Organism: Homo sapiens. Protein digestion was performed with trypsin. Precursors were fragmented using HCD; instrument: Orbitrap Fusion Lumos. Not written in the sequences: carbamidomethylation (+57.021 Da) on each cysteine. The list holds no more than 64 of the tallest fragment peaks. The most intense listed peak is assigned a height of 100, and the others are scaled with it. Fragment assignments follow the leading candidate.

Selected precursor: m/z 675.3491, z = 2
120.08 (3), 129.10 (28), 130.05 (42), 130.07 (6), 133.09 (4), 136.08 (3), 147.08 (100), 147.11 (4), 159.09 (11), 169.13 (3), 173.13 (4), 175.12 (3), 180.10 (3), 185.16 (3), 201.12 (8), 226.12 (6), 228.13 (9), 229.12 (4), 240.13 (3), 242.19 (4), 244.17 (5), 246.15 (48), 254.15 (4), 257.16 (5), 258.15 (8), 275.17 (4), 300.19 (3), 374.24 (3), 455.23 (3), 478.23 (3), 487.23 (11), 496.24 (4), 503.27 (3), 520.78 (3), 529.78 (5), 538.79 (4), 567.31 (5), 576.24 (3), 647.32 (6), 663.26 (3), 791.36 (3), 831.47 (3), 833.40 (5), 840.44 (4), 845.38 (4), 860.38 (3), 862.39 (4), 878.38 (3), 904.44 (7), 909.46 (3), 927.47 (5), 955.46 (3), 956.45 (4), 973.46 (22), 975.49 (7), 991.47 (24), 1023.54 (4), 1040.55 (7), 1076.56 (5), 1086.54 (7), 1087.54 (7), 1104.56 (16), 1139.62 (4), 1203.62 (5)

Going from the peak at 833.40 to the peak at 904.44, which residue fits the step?
They sit 71.04 apart, and that matches alanine (A) (residue mass 71.04).

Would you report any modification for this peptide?
Yes (oxidation on M4).

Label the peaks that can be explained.
y1 147.08; y2 246.15; b2 242.19; b4 503.27; b6 647.32; b7 833.40; b8 904.44; b9 991.47; b9++ 496.24; b10 1104.56; b11 1203.62; y1-NH3 130.05; y2-H2O 228.13; y2-NH3 229.12; b8-CH4SO 840.44; b9-CH4SO 927.47; b9-H2O 973.46; b9-H2O++ 487.23; b10-CH4SO 1040.55; b10-H2O 1086.54; b11-CH4SO 1139.62; a10 1076.56; SL-CO internal 173.13; SL internal 201.12; SLV internal 300.19; imm(W) 159.09; b10-H2O isotope 1087.54

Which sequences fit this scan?
#1 IKNM(+15.99)GSWASLVQ (0.98)

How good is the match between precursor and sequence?
Calculated m/z: 675.3477; error: +2.0 ppm.

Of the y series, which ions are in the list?
y1 and y2.

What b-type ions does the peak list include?
b2, b4, b6, b7, b8, b9, b10 and b11.